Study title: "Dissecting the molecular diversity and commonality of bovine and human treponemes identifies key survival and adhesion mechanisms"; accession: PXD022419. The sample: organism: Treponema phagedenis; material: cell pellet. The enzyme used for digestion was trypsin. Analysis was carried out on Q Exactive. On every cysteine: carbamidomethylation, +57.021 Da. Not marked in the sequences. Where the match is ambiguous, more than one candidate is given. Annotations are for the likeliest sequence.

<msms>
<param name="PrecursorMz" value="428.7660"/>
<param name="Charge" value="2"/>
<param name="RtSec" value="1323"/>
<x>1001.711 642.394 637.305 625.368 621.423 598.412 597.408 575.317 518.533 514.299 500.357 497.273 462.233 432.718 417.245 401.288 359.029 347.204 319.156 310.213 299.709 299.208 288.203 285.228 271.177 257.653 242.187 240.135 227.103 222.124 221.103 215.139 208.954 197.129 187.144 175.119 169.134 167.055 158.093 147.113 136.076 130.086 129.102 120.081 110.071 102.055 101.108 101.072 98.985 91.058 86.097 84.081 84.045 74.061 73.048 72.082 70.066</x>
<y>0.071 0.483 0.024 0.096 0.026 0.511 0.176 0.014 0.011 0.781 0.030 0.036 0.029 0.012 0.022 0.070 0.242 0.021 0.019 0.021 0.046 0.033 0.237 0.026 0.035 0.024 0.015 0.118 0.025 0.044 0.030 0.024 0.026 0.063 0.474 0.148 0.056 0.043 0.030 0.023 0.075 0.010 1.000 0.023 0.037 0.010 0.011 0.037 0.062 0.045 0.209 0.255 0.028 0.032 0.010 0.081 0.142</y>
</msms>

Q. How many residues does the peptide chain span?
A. Peptide length = 7 residues.

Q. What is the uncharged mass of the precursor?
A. Using (m/z − 1.00728) × 2, the mass is 855.517 Da.

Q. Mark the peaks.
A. 175.119 y1 +R, 288.203 y2 +L, 417.245 y3 +E, 514.299 y4 +P, 257.653 y4++, 642.394 y5 +K, 215.139 b2 +TI, 158.093 y1-NH3, 271.177 y2-NH3, 497.273 y4-NH3, 625.368 y5-NH3, 197.129 b2-H2O, 74.061 a1, 187.144 a2, 227.103 int(PE), 242.187 int(IK), 70.066 P immonium, 84.045 E-H2O immonium, 84.081 K-NH3 immonium, 86.097 L/I immonium, 101.108 K immonium, 102.055 E immonium

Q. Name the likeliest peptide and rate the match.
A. TIKPELR (confidence 0.99)

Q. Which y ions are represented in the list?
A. y1, y2, y3, y4 and y5.

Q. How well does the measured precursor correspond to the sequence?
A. m/z calculated: 428.7662. Resulting error: -0.4 ppm.

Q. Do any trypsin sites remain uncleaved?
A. No site was missed.

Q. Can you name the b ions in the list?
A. b2.